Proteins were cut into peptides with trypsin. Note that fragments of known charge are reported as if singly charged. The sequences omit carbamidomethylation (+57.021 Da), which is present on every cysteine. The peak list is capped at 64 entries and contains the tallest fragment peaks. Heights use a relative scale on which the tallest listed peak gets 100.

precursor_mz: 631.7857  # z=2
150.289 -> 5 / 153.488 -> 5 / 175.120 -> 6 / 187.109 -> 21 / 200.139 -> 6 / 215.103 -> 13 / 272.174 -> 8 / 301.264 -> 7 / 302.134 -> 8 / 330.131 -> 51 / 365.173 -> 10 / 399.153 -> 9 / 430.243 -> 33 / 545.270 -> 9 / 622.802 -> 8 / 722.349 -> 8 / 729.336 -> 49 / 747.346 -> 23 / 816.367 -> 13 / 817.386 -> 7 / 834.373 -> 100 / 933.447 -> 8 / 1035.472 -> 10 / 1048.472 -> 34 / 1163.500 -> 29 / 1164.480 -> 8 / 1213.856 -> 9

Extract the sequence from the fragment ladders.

At charge 2+, a precursor m/z of 631.7857 gives a neutral mass of 1261.557 Da.

We read the y series from the C-terminus, starting from water plus a proton (19.018):
y1 175.120: +156.102 = R
y2 272.174: +97.054 = P
y4 430.243: +158.069 = a gap that may be A + S, or G + T (this step gives no order)
y5 545.270: +115.027 = D
y 747.346: +202.076 = a gap that may be A + M, or D + S, or T + T (this step gives no order)
y 834.373: +87.027 = S
y 933.447: +99.074 = V
y 1048.472: +115.025 = D
y 1163.500: +115.028 = D
The whole peptide (MH+) lies 99.06 above the last y ion, matching V

b-ion ladder, read starting at the N-terminus, from a single proton (1.007):
b2 215.103: +214.096 = a gap that may be D + V (this step gives no order)
b3 330.131: +115.028 = D

These steps get as far as VDDVS<202.076>D<158.069>PR, leaving the gaps open.

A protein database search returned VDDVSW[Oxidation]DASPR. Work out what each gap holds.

202.076 = W[Oxidation] (calculated 202.074)
158.069 = AS (calculated 158.069)
The whole peptide comes to 1261.557 Da, against 1261.557 measured.

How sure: 90%
Peaks accounted for:
- 175.12: y1
- 187.11: a2
- 215.10: b2
- 272.17: y2
- 302.13: a3
- 330.13: b3
- 365.17: y6-H2O²⁺
- 430.24: y4
- 545.27: y5
- 729.34: y6-H2O
- 747.35: y6
- 816.37: y7-H2O
- 834.37: y7
- 933.45: y8
- 1048.47: y9
- 1163.50: y10